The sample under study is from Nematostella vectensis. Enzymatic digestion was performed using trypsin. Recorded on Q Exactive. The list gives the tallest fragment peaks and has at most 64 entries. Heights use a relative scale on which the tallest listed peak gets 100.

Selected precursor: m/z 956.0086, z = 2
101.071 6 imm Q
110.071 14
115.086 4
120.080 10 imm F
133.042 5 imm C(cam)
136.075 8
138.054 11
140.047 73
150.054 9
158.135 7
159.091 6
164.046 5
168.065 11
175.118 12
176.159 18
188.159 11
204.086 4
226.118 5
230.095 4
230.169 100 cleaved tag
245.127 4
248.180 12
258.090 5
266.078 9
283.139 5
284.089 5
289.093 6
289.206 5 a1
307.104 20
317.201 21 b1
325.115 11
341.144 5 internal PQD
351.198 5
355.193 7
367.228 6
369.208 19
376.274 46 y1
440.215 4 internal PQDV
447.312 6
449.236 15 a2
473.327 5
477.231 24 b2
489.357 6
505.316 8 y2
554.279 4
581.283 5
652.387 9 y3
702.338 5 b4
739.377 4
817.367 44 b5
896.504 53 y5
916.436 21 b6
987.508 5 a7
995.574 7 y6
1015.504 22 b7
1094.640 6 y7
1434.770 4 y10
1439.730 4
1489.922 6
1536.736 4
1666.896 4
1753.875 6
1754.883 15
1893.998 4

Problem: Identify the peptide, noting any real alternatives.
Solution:
1) [+229.1629]-SC[+57.0215]PQDVVPFFEK[+229.1629]: near certain

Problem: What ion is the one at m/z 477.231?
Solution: You are looking at b2 at m/z 477.231, which corresponds to the first 2 residues (SC), charge 1+.

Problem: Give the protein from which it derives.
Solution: Glucosamine 6-phosphate N-acetyltransferase (NEMVEDRAFT_v1g242429, A7S2M4), residues 225 to 236.

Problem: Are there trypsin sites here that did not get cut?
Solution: No missed sites.